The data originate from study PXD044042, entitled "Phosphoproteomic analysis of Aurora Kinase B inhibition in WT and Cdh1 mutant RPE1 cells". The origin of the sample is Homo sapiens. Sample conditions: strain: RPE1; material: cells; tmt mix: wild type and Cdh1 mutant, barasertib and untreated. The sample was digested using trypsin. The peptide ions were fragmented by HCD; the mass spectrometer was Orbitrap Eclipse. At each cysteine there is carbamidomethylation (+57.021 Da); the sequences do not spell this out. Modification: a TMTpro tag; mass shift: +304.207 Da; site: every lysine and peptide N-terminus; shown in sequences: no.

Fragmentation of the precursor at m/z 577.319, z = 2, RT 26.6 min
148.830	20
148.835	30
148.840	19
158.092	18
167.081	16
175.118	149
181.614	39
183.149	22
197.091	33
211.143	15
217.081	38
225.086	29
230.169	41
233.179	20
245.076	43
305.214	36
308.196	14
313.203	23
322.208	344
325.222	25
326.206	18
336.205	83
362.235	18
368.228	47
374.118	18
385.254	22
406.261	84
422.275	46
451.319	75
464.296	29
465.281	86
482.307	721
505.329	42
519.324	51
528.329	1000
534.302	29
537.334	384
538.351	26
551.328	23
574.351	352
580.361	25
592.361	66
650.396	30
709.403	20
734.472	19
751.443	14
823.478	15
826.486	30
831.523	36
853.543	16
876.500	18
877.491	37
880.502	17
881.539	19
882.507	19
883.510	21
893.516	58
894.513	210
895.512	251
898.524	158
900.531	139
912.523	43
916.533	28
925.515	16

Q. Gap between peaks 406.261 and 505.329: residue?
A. It works out to 99.068, which fits valine (V) (residue mass 99.068).

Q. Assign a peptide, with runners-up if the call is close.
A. TVS[+79.9663]PPIR, almost certain, 98%

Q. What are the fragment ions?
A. [(175.118, "y1+ +R"), (385.254, "y3+ +PI"), (482.307, "y4+ +P"), (406.261, "b1+ +T"), (505.329, "b2+ +V"), (158.092, "y1-NH3+"), (368.228, "y3-NH3+"), (464.296, "y4-H2O+"), (465.281, "y4-NH3+"), (551.328, "y5-H3PO4+"), (650.396, "y6-H3PO4+"), (574.351, "b3-H3PO4+"), (881.539, "b6-H3PO4+"), (528.329, "p-H3PO4++"), (183.149, "PI-CO internal"), (211.143, "PI internal"), (308.196, "PPI internal"), (305.214, "intact tag")]

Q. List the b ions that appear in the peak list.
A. b1 and b2.

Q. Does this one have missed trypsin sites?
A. No missed sites.

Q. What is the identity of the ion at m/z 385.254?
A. m/z 385.254 is y3+: the last 3 residues (PIR), charge 1+.

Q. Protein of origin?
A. LIM domain and actin-binding protein 1 (LIMA1, Q9UHB6), residues 607 to 613.